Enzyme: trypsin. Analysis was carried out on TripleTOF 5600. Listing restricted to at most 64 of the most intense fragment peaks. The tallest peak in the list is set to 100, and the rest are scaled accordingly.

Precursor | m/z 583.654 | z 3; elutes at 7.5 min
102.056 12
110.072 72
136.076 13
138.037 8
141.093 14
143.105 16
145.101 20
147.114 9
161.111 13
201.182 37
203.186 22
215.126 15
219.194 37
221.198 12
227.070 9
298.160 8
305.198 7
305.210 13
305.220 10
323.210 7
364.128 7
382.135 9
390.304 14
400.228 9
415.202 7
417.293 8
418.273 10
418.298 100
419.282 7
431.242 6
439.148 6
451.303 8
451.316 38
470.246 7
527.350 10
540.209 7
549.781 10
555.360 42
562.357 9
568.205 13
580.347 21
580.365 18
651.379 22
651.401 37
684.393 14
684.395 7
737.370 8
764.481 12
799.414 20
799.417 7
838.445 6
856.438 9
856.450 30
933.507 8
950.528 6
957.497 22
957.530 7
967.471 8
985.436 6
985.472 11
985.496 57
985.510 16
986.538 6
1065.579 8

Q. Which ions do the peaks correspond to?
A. [(451.316, "y1+"), (580.365, "y2+"), (651.401, "y3+"), (764.481, "y4+"), (950.528, "y6+"), (1065.579, "y7+"), (418.298, "b1+"), (555.360, "b2+"), (684.395, "b3+"), (799.417, "b4+"), (856.450, "b5+"), (985.496, "b6+"), (549.781, "b7++"), (562.357, "y2-H2O+"), (933.507, "y6-NH3+"), (838.445, "b5-H2O+"), (967.471, "b6-H2O+"), (390.304, "a1+"), (527.350, "a2+"), (957.497, "a6+"), (364.128, "internal HED-H2O"), (382.135, "internal HED"), (102.056, "Imm-E"), (110.072, "Imm-H")]

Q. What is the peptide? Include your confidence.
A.
1) [+304.2054]-IHEDGEIAEK[+304.2054] - very high, 99%

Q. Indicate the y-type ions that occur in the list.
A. y1, y2, y3, y4, y6 and y7.

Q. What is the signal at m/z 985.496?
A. The ion b6+ gives the peak at m/z 985.496; it corresponds to the first 6 residues (IHEDGE), charge 1+.

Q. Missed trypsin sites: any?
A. No missed sites.

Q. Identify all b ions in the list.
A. b1, b2, b3, b4, b5, b6 and b7.